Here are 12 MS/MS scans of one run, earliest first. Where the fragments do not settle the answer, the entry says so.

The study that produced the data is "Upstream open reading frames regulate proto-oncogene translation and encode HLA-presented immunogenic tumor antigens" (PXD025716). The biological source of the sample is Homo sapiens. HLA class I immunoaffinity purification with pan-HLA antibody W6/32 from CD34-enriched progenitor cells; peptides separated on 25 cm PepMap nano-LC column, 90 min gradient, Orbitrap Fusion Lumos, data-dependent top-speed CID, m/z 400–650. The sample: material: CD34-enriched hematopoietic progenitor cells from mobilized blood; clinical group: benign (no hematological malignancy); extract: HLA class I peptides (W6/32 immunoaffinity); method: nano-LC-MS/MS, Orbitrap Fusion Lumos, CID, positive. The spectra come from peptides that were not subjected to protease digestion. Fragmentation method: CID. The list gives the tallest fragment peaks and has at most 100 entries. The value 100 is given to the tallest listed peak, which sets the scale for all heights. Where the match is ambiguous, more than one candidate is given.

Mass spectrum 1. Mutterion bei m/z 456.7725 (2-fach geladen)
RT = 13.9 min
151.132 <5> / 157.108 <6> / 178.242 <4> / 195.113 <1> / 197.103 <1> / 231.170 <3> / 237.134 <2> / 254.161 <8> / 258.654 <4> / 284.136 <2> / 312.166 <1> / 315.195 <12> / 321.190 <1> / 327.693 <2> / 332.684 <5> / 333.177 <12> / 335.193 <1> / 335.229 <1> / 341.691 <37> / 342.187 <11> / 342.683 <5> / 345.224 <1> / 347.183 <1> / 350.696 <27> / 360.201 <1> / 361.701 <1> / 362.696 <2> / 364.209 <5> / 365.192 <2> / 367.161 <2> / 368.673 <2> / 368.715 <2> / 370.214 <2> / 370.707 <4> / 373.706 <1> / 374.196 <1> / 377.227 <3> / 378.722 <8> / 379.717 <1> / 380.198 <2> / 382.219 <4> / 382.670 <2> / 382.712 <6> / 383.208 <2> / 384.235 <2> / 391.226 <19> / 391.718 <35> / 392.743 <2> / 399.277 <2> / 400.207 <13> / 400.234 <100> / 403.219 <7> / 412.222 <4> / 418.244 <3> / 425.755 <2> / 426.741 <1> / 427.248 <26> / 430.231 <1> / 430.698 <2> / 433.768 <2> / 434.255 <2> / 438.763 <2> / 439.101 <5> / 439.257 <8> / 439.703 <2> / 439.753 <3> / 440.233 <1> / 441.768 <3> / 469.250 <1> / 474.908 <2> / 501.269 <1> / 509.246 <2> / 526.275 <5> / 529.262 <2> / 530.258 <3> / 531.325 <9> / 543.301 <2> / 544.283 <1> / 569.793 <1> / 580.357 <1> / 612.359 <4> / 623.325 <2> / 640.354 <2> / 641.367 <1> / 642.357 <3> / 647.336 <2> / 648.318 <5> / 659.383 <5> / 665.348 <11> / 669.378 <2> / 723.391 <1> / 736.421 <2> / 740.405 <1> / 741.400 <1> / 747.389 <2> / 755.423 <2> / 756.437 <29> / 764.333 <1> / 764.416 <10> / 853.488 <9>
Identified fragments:
- 231.170: y2
- 531.325: y5
- 659.383: y6
- 756.437: y7
- 378.722: y7^2
- 254.161: b2
- 382.219: b3
- 469.250: b4
- 526.275: b5
- 341.691: b6^2
- 391.226: b7^2
- 641.367: y6-H2O
- 642.357: y6-NH3
- 321.190: y6-H2O^2
- 237.134: b2-NH3
- 364.209: b3-H2O
- 365.192: b3-NH3
- 509.246: b5-NH3
- 665.348: b6-NH3
- 332.684: b6-H2O^2
- 333.177: b6-NH3^2
- 764.416: b7-NH3
- 382.712: b7-NH3^2
- 400.234: internal SGRV
Peptide call: RPQSGRVL (0.99)
Precursor error: +0.4 ppm; Share of listed intensity explained: 50%

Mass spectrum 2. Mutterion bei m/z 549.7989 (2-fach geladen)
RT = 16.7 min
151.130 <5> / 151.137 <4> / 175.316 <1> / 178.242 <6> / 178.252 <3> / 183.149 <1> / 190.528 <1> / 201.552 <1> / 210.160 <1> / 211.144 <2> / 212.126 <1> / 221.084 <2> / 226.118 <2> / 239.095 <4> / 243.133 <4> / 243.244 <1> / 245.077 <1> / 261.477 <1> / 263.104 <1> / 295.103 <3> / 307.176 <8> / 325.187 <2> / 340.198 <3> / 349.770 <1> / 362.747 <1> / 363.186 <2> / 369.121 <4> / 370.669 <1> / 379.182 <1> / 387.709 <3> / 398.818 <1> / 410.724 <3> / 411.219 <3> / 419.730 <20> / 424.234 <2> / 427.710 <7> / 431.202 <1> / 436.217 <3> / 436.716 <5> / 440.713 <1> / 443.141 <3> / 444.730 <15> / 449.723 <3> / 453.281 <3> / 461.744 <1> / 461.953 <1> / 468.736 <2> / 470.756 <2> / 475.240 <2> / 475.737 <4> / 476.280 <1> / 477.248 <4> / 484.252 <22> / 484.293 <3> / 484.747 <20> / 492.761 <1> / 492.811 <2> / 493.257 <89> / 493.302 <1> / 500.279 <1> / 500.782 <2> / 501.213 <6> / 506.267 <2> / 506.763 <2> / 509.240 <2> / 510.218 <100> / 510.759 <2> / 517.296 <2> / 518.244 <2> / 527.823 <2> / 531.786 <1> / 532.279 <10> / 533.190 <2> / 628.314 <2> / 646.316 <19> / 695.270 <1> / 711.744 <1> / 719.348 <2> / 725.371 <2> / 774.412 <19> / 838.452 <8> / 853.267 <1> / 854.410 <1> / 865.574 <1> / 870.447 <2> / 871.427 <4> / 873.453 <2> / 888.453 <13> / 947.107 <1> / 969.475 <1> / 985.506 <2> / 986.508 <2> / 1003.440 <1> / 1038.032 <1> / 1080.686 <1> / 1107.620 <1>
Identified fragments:
- 646.316: y5
- 774.412: y6
- 387.709: y6^2
- 888.453: y7
- 444.730: y7^2
- 985.506: y8
- 493.257: y8^2
- 211.144: b2
- 325.187: b3
- 453.281: b4
- 838.452: b7
- 419.730: b7^2
- 484.252: b8^2
- 243.133: y2-H2O
- 870.447: y7-H2O
- 871.427: y7-NH3
- 436.217: y7-NH3^2
- 484.747: y8-NH3^2
- 307.176: b3-H2O
- 410.724: b7-H2O^2
- 411.219: b7-NH3^2
- 475.737: b8-NH3^2
- 183.149: a2
- 245.077: internal DE
- 340.198: internal PNK
- 725.371: internal PNKNRD
- 986.508: y8 M+1
Peptide call: LPNKNRDEL (0.99)
Precursor error: +0.3 ppm; Share of listed intensity explained: 53%

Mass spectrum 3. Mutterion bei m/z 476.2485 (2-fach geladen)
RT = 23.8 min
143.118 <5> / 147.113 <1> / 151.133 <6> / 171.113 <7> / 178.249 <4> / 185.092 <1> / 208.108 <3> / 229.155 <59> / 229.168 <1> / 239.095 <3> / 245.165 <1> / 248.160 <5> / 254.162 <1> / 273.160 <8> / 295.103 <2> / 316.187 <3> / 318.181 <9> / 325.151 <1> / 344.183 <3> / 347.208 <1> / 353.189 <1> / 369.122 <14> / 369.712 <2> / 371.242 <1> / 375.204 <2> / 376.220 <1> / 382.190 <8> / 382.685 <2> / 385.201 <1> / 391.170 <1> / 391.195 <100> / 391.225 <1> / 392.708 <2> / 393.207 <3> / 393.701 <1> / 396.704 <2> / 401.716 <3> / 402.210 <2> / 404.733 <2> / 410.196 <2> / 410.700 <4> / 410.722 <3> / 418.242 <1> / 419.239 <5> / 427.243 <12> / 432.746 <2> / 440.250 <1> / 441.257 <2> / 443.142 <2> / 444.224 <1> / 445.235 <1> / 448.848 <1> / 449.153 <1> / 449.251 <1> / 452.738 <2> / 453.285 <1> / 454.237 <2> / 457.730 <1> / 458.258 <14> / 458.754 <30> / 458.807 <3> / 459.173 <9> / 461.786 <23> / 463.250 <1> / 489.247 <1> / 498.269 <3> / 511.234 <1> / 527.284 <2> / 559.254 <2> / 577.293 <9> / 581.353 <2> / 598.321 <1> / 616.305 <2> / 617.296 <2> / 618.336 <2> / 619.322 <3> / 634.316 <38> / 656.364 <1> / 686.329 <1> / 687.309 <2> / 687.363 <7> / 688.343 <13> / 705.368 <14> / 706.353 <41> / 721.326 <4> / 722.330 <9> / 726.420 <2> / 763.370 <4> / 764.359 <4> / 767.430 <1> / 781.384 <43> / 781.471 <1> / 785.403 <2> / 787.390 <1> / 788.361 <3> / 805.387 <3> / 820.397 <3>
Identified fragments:
- 147.113: y1
- 248.160: y2
- 376.220: y3
- 463.250: y4
- 577.293: y5
- 634.316: y6
- 781.384: y7
- 391.195: y7^2
- 171.113: b2
- 318.181: b3
- 375.204: b4
- 489.247: b5
- 805.387: b8
- 616.305: y6-H2O
- 763.370: y7-H2O
- 764.359: y7-NH3
- 382.190: y7-H2O^2
- 382.685: y7-NH3^2
- 559.254: b6-NH3
- 686.329: b7-H2O
- 687.309: b7-NH3
- 788.361: b8-NH3
- 143.118: a2
- 347.208: a4
Peptide call: GLFGNSQTK (0.99)
Precursor error: +0.3 ppm; Share of listed intensity explained: 40%

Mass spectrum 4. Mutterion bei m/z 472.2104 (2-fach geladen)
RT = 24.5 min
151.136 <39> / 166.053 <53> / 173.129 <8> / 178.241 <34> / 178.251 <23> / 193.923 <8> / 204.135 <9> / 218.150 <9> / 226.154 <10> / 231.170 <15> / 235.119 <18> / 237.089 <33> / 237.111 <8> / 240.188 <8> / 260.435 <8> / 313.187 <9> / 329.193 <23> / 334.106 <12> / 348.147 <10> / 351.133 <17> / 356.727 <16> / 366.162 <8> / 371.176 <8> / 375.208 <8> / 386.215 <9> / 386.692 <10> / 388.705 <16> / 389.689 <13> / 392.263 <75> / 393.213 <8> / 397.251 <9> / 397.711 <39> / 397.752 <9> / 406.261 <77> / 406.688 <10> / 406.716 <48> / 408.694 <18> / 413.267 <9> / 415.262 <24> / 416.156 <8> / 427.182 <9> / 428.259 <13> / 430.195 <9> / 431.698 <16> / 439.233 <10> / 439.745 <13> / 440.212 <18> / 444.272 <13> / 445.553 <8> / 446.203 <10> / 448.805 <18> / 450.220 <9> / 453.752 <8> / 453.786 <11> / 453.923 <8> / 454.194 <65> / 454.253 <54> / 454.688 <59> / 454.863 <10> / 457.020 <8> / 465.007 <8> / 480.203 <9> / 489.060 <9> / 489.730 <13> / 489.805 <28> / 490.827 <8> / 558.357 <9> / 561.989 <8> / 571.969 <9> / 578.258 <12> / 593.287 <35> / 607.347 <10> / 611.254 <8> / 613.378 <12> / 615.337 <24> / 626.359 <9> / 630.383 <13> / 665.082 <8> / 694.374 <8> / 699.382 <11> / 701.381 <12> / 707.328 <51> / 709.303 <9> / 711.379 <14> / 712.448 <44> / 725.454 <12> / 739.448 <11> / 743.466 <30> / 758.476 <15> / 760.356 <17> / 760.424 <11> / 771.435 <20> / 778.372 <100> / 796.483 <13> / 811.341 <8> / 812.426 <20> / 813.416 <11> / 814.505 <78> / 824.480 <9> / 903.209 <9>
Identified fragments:
- 166.053: y1
- 237.089: y2
- 351.133: y3
- 578.258: y6
- 709.303: y7
- 235.119: b2
- 366.162: b3
- 480.203: b5
- 593.287: b6
- 707.328: b7
- 778.372: b8
- 389.689: b8^2
- 334.106: y3-NH3
- 348.147: b3-H2O
- 760.356: b8-H2O
- 440.212: prec-CH4SO^2
Peptide call: HPMGGLNAM(+15.99) (0.99)
Precursor error: +1.2 ppm; Share of listed intensity explained: 22%

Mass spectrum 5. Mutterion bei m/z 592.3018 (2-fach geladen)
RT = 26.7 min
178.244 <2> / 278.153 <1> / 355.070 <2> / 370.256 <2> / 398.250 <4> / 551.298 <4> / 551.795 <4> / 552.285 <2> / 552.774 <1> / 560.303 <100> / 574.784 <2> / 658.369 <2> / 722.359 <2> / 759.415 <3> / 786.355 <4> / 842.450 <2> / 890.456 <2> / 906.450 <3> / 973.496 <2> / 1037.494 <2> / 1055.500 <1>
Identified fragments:
- 278.153: y2
- 786.355: y6
- 398.250: b3
- 658.369: b5
- 759.415: b6
- 906.450: b7
- 1037.494: b8
- 722.359: y6-CH4SO
- 842.450: b7-CH4SO
- 973.496: b8-CH4SO
- 370.256: a3
- 560.303: prec-CH4SO^2
Peptide call: RQIPYTM(+15.99)MK (0.85)
Precursor error: +0.1 ppm; Share of listed intensity explained: 86%

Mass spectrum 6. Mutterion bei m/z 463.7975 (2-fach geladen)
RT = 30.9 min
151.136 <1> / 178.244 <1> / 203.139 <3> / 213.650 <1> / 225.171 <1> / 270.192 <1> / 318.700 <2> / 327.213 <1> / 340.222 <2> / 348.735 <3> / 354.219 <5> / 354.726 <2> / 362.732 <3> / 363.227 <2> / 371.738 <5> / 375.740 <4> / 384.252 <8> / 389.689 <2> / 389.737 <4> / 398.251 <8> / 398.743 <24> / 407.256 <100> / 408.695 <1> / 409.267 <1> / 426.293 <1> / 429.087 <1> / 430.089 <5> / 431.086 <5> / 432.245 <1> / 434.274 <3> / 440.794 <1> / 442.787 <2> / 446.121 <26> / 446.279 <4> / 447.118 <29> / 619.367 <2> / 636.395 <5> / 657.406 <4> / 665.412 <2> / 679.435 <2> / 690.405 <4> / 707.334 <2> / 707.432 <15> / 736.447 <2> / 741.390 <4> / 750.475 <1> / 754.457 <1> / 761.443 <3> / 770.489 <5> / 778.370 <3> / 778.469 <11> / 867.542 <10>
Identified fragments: none made
Peptide call: no peptide assigned

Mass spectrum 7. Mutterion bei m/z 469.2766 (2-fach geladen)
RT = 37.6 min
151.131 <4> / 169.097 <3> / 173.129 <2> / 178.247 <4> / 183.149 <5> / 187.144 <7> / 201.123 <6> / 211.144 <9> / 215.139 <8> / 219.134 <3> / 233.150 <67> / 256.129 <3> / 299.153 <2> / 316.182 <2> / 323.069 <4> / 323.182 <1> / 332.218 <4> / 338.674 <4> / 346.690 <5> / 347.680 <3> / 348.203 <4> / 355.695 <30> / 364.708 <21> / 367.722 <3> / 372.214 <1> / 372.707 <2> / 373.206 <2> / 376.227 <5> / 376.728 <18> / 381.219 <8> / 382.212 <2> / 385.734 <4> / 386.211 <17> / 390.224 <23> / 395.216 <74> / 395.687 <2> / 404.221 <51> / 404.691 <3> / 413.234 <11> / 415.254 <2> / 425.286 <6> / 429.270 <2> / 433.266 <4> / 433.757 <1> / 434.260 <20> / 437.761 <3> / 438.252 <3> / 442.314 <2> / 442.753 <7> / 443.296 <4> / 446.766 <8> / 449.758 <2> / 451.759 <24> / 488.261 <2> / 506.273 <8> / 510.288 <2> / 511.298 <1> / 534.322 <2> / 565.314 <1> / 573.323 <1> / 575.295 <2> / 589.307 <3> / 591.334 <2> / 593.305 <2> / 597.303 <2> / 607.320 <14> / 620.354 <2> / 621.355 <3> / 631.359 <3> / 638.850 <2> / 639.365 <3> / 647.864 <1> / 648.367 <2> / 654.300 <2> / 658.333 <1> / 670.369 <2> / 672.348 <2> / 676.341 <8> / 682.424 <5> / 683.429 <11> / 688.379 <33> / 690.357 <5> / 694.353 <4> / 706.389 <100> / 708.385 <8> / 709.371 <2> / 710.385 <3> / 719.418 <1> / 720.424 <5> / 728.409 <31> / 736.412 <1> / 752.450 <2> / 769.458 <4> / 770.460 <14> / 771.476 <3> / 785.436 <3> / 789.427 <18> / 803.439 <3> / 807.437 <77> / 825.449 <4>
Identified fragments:
- 211.144: b2
- 348.203: b3
- 506.273: b5
- 607.320: b6
- 706.389: b7
- 807.437: b8
- 404.221: b8^2
- 488.261: b5-H2O
- 589.307: b6-H2O
- 688.379: b7-H2O
- 789.427: b8-H2O
- 395.216: b8-H2O^2
- 183.149: a2
- 173.129: internal TV-CO
- 201.123: internal TV
- 373.206: internal ATVT
- 593.305: internal PHSATV
Peptide call: LPHSATVTL-(-0.98) (0.98)
Precursor error: -0.7 ppm; Share of listed intensity explained: 44%
Likely also present: APSPRPLSL (2+, m/z 469.28): b2 169.097, y2 219.134, b3 256.129, y3 332.218, y4 429.270, y6 682.424, b7 719.418, y7 769.458

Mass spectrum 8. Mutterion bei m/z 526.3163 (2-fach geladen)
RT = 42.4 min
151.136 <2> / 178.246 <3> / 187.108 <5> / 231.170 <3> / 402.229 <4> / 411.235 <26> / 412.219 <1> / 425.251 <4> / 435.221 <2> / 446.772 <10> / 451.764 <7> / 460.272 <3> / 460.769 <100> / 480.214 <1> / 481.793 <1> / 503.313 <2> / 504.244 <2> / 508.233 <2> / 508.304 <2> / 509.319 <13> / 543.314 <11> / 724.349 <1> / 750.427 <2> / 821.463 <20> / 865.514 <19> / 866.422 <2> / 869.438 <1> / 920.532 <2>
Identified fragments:
- 231.170: y2
- 543.314: y6
- 509.319: b5
- 750.427: b8
- 821.463: b9
- 411.235: b9^2
- 920.532: b10
- 460.769: b10^2
- 481.793: y10-H2O^2
- 402.229: b9-H2O^2
- 451.764: b10-H2O^2
- 412.219: internal PGSAV
Peptide call: APRALPGSAVL (0.90)
Precursor error: -0.5 ppm; Share of listed intensity explained: 76%

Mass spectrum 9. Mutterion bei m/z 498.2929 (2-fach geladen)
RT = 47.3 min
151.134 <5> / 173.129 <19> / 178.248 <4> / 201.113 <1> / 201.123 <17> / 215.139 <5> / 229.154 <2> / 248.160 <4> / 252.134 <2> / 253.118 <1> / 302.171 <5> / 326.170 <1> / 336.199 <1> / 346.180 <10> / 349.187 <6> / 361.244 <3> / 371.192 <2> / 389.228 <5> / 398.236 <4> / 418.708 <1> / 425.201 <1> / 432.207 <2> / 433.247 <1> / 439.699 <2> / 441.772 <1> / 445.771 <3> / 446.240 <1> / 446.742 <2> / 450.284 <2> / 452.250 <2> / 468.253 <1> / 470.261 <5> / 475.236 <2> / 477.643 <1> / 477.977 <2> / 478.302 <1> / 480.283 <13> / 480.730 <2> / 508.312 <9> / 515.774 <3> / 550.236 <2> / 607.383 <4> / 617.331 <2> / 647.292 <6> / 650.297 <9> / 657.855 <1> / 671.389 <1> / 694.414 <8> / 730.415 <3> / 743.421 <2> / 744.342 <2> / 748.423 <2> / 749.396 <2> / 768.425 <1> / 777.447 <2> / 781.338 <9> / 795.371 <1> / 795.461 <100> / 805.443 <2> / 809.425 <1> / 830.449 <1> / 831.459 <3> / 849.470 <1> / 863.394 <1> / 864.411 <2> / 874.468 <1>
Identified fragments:
- 248.160: y2
- 361.244: y3
- 508.312: y4
- 607.383: y5
- 694.414: y6
- 795.461: y7
- 398.236: y7^2
- 201.123: b2
- 302.171: b3
- 748.423: b7
- 849.470: b8
- 777.447: y7-H2O
- 389.228: y7-H2O^2
- 445.771: y8-H2O^2
- 371.192: b4-H2O
- 470.261: b5-H2O
- 617.331: b6-H2O
- 730.415: b7-H2O
- 831.459: b8-H2O
- 173.129: a2
- 215.139: internal IT
Peptide call: SITSVFITK (0.99)
Precursor error: +1.4 ppm; Share of listed intensity explained: 64%

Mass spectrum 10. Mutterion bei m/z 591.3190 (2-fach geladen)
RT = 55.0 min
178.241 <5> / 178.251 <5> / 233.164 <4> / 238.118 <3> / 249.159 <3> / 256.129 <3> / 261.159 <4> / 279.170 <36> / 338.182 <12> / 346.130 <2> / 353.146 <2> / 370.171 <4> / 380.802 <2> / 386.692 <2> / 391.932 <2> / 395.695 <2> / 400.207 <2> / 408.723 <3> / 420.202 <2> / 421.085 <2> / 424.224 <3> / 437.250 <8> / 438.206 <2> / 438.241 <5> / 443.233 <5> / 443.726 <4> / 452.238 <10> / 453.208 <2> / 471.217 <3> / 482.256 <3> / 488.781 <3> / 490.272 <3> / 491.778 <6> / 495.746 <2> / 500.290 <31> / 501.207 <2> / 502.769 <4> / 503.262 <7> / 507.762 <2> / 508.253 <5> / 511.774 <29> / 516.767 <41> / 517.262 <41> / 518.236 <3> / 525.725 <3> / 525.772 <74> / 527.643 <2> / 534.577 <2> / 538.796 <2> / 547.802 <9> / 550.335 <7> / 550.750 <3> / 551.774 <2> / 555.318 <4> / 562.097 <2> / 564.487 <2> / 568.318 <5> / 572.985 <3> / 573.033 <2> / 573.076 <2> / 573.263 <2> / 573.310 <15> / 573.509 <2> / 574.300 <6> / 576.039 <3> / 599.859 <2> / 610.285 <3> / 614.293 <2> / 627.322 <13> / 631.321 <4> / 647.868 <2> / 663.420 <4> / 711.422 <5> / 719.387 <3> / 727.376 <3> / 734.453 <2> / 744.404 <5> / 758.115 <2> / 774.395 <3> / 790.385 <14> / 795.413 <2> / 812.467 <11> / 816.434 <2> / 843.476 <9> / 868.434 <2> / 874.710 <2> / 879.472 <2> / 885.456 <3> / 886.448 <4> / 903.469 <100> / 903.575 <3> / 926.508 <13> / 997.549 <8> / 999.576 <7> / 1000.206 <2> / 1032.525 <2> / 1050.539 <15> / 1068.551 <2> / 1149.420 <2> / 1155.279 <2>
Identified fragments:
- 279.170: y2
- 555.318: y4
- 711.422: y5
- 812.467: y6
- 926.508: y7
- 997.549: y8
- 547.802: y9^2
- 256.129: b3
- 370.171: b4
- 471.217: b5
- 627.322: b6
- 790.385: b7
- 395.695: b7^2
- 903.469: b8
- 452.238: b8^2
- 1050.539: b9
- 525.772: b9^2
- 261.159: y2-H2O
- 490.272: y8-H2O^2
- 538.796: y9-H2O^2
- 238.118: b3-H2O
- 353.146: b4-NH3
- 453.208: b5-H2O
- 386.692: b7-H2O^2
- 885.456: b8-H2O
- 886.448: b8-NH3
- 443.233: b8-H2O^2
- 443.726: b8-NH3^2
- 1032.525: b9-H2O
- 516.767: b9-H2O^2
- 517.262: b9-NH3^2
- 424.224: internal YLF
Peptide call: SPANTRYLFL (0.99)
Precursor error: -0.5 ppm; Share of listed intensity explained: 61%
Likely also present: GFQNALIVRY (2+, m/z 590.83): y2 338.182, y3 437.250, b5 518.236, y4 550.335, b6 631.321, y5 663.420, y6 734.453, b7 744.404, b8 843.476, b9 999.576

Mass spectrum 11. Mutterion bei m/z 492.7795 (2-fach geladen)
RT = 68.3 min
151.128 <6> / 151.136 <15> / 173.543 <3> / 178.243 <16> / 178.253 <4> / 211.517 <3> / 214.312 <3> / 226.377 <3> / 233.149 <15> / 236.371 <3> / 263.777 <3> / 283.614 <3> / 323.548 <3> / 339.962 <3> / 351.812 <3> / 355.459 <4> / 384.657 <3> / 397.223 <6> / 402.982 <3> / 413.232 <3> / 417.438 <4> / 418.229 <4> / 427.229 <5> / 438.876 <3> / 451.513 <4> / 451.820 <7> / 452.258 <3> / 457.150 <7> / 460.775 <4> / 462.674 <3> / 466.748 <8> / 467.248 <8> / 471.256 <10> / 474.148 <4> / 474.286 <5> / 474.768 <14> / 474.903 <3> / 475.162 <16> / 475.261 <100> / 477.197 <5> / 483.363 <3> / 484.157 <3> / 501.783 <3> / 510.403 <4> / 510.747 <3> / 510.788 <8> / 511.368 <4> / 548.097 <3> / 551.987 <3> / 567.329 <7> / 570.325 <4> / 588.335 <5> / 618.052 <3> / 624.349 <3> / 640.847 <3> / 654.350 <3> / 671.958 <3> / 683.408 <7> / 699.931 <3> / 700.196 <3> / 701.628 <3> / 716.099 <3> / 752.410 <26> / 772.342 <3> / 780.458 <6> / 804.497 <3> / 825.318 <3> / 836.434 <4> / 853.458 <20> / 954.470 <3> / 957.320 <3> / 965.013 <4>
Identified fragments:
- 233.149: y2
- 418.229: y4
- 588.335: y6
- 397.223: b3
- 567.329: b5
- 624.349: b6
- 752.410: b7
- 853.458: b8
- 471.256: y5-H2O
- 570.325: y6-H2O
- 683.408: y7-H2O
- 780.458: y8-H2O
- 836.434: b8-NH3
Peptide call: WPIVAGQTL (0.99)
Precursor error: +0.4 ppm; Share of listed intensity explained: 24%

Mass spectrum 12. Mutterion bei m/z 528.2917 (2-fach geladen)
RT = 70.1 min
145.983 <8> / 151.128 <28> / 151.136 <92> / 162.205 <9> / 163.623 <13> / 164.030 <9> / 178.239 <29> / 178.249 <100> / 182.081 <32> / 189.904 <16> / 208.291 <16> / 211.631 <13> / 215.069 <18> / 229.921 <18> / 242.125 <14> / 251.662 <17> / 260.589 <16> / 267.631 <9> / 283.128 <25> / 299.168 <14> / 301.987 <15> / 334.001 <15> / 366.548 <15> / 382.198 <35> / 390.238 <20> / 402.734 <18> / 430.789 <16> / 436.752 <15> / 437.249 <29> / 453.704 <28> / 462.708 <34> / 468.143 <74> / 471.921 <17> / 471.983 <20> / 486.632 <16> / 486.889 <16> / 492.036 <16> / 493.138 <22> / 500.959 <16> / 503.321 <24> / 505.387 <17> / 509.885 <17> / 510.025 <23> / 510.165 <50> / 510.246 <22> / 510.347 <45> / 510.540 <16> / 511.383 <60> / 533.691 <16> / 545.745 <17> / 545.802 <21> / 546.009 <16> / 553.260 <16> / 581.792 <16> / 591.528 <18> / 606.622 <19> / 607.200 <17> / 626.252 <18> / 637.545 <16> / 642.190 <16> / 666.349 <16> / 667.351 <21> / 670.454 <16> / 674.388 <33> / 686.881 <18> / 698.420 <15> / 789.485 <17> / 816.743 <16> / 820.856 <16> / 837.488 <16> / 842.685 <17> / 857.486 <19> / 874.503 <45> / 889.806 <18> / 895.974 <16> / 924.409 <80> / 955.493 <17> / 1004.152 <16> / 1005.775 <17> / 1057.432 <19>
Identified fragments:
- 182.081: y1
- 283.128: y2
- 382.198: y3
- 553.260: y5
- 666.349: y6
- 390.238: b3
- 503.321: b4
- 674.388: b6
- 874.503: b8
Peptide call: ILYLGNVTY (0.90)
Precursor error: -1.0 ppm; Share of listed intensity explained: 13%